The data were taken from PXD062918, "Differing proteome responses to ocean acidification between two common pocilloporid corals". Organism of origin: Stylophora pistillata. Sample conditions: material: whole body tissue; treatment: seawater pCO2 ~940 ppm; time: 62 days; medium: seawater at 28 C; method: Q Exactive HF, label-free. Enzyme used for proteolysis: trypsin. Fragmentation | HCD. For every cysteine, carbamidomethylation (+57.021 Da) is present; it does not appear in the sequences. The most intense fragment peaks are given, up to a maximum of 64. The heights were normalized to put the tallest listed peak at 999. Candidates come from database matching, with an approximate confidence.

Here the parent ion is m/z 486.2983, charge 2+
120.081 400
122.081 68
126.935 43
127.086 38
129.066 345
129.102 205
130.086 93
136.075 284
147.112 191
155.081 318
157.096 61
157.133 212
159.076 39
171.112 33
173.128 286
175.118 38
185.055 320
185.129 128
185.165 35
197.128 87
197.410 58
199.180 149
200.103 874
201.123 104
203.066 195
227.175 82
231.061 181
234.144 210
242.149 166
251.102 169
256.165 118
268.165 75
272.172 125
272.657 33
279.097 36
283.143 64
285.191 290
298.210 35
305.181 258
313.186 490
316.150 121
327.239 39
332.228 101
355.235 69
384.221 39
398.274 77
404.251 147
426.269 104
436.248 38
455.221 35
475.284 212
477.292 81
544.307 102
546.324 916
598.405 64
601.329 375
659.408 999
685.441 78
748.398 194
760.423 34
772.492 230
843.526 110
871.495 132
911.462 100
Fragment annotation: 659.408 is y7; 546.324 is y6; 200.103 is b3; 313.186 is b4; 129.066 is b2; 285.191 is a4; 305.181 is y3; 772.492 is y8; 475.284 is y5; 157.133 is AL-CO internal; 234.144 is y2; 129.102 is y1-H2O; 147.112 is y1; 242.149 is AAV internal; 199.180 is LI-CO internal; 404.251 is y4; 185.129 is AL internal; 256.165 is AAL internal; 843.526 is y9; 426.269 is b5; 130.086 is y1-NH3; 227.175 is LI internal; 477.292 is p-H2O^2; 398.274 is a5; 355.235 is IAAV internal; 159.076 is AS internal; 298.210 is ALI internal; 171.112 is AV internal
First choice: GAALIAAVASK - very high, 99%
Mass error: +0.9 ppm; Matched intensity: 61%; Bonds covered: 9 of 10; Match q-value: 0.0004; Protein's organism: Stylophora pistillata; Residues whose order the peaks leave open: G1-A2